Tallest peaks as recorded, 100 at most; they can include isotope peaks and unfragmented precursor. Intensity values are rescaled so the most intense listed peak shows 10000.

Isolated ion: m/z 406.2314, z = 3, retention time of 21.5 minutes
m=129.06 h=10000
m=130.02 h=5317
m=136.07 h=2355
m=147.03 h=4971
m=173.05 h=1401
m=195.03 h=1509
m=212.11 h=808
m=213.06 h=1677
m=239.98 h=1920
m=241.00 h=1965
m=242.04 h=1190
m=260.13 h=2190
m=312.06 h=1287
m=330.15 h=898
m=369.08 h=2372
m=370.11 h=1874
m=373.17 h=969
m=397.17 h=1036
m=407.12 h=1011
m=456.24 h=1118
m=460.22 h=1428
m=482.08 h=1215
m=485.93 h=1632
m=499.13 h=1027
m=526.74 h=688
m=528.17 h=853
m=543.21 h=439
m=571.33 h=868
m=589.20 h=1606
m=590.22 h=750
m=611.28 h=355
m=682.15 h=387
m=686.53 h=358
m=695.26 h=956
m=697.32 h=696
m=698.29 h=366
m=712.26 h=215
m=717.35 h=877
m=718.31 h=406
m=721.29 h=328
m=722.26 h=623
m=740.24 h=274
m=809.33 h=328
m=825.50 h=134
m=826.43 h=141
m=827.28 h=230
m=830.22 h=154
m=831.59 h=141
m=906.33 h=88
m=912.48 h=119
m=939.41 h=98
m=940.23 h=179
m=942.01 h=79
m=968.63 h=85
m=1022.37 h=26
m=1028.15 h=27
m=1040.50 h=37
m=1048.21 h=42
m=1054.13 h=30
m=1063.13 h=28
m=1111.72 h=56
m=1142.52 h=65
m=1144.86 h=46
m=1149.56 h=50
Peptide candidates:
- QEEIKESLIK [very strong]
Calculated mass: 1215.6711 Da
Bonds covered: 6 of 9
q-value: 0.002
Precursor neutral mass: 1215.672 Da
Order not fixed by the main ion series: Q1-I4
Interpreted peaks:
* 129.06 = y1-H2O
* 147.03 = y1
* 239.98 = b2-H2O or y6³⁺
* 241.00 = b2-NH3
* 260.13 = y2
* 369.08 = b3-H2O
* 373.17 = y3
* 460.22 = y4
* 482.08 = b4-H2O
* 526.74 = b9-H2O²⁺
* 589.20 = y5
* 590.22 = y5 iso1
* 611.28 = b5-NH3
* 717.35 = y6
* 718.31 = y6 iso1
* 740.24 = b6-NH3
* 827.28 = b7-NH3

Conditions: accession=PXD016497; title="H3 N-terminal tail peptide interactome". Biological source: Xenopus laevis. Sample details: material: egg extract; extract: biotinylated H3.3 N-terminal tail peptide pull-down, streptavidin beads. The enzyme used for digestion was trypsin. Acquisition details: instrument Orbitrap Fusion, fragmentation HCD. Expect fragment mass errors of up to 0.5 m/z.